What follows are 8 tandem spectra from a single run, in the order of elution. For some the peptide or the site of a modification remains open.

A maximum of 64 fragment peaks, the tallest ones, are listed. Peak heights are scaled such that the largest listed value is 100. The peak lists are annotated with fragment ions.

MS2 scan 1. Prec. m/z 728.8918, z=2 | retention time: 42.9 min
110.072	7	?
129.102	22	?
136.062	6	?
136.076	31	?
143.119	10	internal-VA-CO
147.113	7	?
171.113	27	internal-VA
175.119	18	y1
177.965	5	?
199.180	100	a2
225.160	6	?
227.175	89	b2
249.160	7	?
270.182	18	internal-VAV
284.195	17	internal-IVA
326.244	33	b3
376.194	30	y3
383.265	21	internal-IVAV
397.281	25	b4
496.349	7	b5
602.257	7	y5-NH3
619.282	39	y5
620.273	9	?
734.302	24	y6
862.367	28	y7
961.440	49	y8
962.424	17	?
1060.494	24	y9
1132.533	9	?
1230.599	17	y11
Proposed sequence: LIVAVVQDQDSNR
Estimated confidence: almost certain, 99%
Matched intensity: 82%
Observed mass: 1455.769 Da

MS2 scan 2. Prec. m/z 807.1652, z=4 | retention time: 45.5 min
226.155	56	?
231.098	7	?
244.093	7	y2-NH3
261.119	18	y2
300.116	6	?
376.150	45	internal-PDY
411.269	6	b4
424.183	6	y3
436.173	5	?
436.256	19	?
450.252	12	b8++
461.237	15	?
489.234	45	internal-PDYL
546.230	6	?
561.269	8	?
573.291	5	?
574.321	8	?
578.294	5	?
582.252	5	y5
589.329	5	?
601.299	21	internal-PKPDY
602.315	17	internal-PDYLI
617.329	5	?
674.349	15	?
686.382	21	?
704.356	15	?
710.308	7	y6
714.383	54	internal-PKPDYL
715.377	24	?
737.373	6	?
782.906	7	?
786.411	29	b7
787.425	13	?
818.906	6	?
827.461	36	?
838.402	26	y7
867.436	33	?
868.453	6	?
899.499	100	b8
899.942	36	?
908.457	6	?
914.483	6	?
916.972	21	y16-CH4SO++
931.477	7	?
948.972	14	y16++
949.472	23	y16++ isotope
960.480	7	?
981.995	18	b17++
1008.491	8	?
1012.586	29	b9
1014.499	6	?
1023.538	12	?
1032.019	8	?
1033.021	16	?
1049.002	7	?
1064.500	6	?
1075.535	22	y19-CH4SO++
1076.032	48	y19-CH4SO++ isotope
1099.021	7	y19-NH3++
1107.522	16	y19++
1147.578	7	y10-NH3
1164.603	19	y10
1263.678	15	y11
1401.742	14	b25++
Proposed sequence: GKPKPDYLISTEVSM(+15.99)YHVRAVKQGTYNQ
Estimated confidence: almost certain, 99%
Matched intensity: 58%
Observed mass: 3224.632 Da

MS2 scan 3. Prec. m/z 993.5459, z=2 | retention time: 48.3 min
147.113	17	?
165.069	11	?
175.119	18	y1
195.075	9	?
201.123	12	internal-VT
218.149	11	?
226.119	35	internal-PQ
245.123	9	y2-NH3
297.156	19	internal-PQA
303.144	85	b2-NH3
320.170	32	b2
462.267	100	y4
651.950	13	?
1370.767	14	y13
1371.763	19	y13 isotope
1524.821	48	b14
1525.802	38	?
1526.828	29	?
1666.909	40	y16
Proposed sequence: YRPQAPIVAVTVNDSISR
Estimated confidence: about even, 60%
Observed mass: 1985.077 Da

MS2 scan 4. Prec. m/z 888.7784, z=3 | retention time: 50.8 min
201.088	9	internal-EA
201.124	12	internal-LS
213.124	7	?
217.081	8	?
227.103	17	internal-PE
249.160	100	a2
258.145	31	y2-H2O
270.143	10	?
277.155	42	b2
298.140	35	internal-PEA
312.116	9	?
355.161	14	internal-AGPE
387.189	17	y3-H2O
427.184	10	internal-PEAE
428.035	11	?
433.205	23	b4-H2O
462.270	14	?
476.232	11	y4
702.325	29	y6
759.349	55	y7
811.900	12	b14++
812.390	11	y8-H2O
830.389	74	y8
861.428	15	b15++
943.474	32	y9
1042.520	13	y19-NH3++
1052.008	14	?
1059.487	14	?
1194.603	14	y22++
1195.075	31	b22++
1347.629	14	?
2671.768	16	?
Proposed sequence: YLSSLKEERMAAQDVLAGPEAEEK
Estimated confidence: highly likely, 90%
Matched intensity: 84%
Observed mass: 2663.313 Da

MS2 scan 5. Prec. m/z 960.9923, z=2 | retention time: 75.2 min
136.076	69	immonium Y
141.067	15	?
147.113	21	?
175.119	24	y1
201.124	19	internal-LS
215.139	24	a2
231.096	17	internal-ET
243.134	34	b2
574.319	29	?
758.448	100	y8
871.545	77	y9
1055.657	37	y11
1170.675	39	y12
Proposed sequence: LETEDYDAIILAAAGLSR
Estimated confidence: highly likely, 90%
Matched intensity: 87%
Observed mass: 1919.970 Da

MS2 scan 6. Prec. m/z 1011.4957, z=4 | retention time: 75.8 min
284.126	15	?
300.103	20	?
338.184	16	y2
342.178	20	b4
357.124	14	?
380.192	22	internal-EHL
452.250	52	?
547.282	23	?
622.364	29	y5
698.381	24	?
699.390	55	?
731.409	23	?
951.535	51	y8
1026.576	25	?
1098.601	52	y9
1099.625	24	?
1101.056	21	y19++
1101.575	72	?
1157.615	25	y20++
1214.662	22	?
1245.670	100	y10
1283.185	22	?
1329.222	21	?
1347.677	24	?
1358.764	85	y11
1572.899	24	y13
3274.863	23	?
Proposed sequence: GVQGMGTNEDDFVEHLISTSTHDTILFFSNKGKVYR
Estimated confidence: highly likely, 90%
Matched intensity: 49%
Observed mass: 4041.954 Da

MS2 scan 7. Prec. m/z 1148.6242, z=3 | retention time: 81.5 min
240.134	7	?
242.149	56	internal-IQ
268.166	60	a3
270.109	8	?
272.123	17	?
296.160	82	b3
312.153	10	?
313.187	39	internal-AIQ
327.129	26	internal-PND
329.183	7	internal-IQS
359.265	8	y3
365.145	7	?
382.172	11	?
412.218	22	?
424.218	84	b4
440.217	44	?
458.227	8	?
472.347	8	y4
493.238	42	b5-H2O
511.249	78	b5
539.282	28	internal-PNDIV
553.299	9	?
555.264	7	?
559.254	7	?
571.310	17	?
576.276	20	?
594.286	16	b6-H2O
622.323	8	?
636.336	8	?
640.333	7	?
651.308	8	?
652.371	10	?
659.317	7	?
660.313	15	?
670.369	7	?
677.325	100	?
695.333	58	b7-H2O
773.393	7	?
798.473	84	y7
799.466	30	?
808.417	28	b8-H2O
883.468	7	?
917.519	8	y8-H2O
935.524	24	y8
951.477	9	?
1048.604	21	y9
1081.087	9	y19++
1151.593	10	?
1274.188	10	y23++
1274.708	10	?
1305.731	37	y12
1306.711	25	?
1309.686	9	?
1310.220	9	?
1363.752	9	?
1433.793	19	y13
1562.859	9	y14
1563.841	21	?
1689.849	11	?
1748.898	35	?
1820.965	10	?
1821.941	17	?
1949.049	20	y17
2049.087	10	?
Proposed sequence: (-17.03)-QAIQSTTIAGETVIVSIWEKGAEIHPNDIVIK
Estimated confidence: highly likely, 90%
Matched intensity: 59%
Observed mass: 3442.851 Da

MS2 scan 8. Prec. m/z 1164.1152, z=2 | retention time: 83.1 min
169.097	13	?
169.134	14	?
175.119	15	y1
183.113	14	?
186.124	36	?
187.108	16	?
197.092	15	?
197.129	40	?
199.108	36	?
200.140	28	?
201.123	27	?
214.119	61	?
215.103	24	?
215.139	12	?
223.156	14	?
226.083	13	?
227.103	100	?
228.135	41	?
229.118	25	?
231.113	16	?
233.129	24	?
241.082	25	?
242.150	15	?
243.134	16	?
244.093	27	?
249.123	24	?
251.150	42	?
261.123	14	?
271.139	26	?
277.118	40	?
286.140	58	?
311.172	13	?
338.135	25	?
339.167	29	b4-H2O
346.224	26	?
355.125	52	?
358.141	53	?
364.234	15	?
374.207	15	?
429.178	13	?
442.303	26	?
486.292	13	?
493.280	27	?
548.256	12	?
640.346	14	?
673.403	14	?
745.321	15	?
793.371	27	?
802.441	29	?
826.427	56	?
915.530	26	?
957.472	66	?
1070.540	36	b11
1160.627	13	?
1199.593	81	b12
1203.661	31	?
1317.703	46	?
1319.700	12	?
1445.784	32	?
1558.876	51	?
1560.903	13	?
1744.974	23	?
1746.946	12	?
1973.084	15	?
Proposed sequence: EAGVVSEIVADEIGVAAMLLGAGR
Estimated confidence: about even, 60%
Other contenders: EVAIKILRFDYANDNEFIR at M+1, less likely, 5%
More than one sequence is compatible with the scan.
Observed mass: 2326.216 Da

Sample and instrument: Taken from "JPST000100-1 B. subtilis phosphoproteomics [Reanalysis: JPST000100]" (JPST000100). The sample was obtained from Bacillus subtilis. Sample details: extract: phosphopeptide enrichment. Protease used: trypsin. Recorded on TripleTOF 5600.